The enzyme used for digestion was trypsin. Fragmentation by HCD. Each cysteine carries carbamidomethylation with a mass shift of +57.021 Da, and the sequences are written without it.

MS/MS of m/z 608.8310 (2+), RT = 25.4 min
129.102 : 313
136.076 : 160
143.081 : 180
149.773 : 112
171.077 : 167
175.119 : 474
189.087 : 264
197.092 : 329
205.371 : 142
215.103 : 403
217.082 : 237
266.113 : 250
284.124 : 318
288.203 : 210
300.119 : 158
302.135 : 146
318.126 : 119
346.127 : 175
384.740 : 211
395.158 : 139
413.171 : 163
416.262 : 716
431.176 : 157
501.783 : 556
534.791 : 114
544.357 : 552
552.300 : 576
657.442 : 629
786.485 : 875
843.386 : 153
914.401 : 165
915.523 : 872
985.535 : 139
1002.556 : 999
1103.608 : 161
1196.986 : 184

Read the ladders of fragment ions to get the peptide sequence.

Converting the precursor at m/z 608.8310 (2+) to neutral mass gives 1215.647 Da.

y-ion series, C-terminus onward, starting at 19.018 (water plus a proton):
y1 175.119: +156.101 = R
y2 288.203: +113.084 = L/I
y3 416.262: +128.059 = Q
y4 544.357: +128.095 = K
y5 657.442: +113.085 = L/I
y6 786.485: +129.043 = E
y7 915.523: +129.038 = E
y8 1002.556: +87.033 = S
y9 1103.608: +101.052 = T
From: last y ion; to: whole peptide (MH+); difference: 113.05 = A with the terminal +42.01

b series, reading in from the N-terminus, initial value a proton (1.007):
b2 215.103: +214.096 = maybe D + V; order not shown
b3 302.135: +87.032 = S
b4 431.176: +129.041 = E

The match is (+42.01)-ATSEELKQLR (calculated mass 1215.646 Da). Telling L from I takes more than these masses.

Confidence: firm
Assignments: 171.077: int TS-H2O, 175.119: y1, 189.087: int TS, 197.092: b2-H2O, 215.103: b2, 217.082: int SE, 284.124: b3-H2O, 288.203: y2, 302.135: b3, 346.127: int SEE, 384.740: y6-H2O++, 413.171: b4-H2O, 416.262: y3, 431.176: b4, 501.783: y8++, 544.357: y4, 657.442: y5, 786.485: y6, 915.523: y7, 985.535: y8-NH3, 1002.556: y8, 1103.608: y9